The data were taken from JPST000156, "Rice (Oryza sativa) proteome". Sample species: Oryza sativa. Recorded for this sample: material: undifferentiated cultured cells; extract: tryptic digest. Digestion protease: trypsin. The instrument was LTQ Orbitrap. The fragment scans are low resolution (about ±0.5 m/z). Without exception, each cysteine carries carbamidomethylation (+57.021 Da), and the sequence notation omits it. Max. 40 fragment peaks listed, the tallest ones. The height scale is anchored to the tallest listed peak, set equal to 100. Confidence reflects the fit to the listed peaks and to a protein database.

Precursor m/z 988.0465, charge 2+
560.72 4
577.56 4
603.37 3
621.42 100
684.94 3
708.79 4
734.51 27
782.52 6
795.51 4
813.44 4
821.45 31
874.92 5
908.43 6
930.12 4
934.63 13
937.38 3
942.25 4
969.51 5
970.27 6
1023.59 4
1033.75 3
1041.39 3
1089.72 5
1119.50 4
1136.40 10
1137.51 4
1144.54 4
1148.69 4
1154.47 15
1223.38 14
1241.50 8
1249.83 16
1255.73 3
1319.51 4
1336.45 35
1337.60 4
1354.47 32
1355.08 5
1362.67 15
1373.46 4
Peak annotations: 621.42 [y5], 734.51 [y6], 821.45 [y7], 934.63 [y8], 1033.75 [y9], 1148.69 [y10], 1249.83 [y11], 1362.67 [y12], 795.51 [y14 2+], 1041.39 [b11], 1154.47 [b12], 1241.50 [b13], 1354.47 [b14], 603.37 [y5-H2O], 1023.59 [b11-H2O], 1136.40 [b12-H2O]
Match: VTAGGNIITDVLSLPTTFR
Probability correct: 99%
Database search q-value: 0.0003
Precursor neutral mass: 1974.078 Da